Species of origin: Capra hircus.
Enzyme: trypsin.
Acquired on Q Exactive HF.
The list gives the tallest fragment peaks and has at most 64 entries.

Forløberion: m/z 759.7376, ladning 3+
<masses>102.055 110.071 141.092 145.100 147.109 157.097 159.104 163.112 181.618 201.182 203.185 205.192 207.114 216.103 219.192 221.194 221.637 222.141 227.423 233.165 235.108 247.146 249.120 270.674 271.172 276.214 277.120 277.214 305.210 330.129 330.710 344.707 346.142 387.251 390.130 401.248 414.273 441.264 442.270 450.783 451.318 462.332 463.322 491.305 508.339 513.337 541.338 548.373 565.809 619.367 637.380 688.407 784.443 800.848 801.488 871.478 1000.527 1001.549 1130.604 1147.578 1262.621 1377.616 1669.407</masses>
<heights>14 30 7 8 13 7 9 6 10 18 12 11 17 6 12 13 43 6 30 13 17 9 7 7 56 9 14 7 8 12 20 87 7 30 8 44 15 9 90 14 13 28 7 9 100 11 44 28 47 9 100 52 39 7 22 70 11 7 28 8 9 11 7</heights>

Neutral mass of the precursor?
The calculation (m/z − 1.00728) × 3 returns 2276.191 Da.

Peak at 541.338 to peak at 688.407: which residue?
That is a gap of 147.069, so it matches phenylalanine (F) (residue mass 147.068).

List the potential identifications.
[iTRAQ8plex]-HVFIVDDFESFE[Carbamidomethyl]K[iTRAQ8plex]
Probability correct: 0.90

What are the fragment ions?
102.06 -> immonium E; 110.07 -> immonium H; 207.11 -> internal-SF-CO; 221.64 -> b1++; 235.11 -> internal-SF; 249.12 -> internal-FE-CO; 271.17 -> b2++; 277.12 -> internal-FE; 305.21 -> whole tag; 330.13 -> internal-VDD; 344.71 -> b3++; 401.25 -> b4++; 414.27 -> a1; 442.27 -> b1; 450.78 -> b5++; 451.32 -> y1; 513.34 -> a2; 541.34 -> b2; 565.81 -> b7++; 619.37 -> y2-H2O; 637.38 -> y2; 688.41 -> b3; 784.44 -> y3; 801.49 -> b4; 871.48 -> y4; 1000.53 -> y5; 1130.60 -> b7; 1147.58 -> y6; 1262.62 -> y7